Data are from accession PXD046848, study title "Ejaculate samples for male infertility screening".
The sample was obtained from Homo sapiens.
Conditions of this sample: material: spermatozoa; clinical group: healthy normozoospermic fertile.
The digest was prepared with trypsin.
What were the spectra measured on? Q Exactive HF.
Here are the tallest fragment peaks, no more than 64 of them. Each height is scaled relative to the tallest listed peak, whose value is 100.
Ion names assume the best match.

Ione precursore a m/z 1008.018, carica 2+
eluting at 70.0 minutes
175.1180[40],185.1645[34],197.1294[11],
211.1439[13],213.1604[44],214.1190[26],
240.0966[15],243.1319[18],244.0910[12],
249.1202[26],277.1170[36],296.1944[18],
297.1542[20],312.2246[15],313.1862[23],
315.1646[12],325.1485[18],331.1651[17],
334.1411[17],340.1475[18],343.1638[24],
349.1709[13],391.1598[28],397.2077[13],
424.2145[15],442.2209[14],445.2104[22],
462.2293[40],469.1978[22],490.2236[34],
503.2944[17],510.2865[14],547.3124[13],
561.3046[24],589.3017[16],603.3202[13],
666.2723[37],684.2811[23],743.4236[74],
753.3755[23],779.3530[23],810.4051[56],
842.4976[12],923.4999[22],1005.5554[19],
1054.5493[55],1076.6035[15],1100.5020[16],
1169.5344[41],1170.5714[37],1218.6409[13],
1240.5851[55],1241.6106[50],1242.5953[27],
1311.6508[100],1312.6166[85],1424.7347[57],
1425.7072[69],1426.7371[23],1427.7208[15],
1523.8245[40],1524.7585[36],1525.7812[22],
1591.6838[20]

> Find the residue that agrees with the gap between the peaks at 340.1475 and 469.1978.
Observed difference: 129.0503. Matching residue: glutamate (E). Residue mass: 129.0426.

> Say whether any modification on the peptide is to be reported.
Yes. To report: cyclisation to pyroglutamate on the N-terminus.

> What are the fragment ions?
331.1651: y3-18, 340.1475: b3, 349.1709: y3, 469.1978: b4, 503.2944: y9^2, 547.3124: y5, 666.2723: b6-18, 684.2811: b6, 743.4236: y7, 779.3530: b7-18, 842.4976: y8, 1005.5554: y9, 1076.6035: y10

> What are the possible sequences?
(-17.03)-QDLEQSLAAAYVPVVVDSK (99%)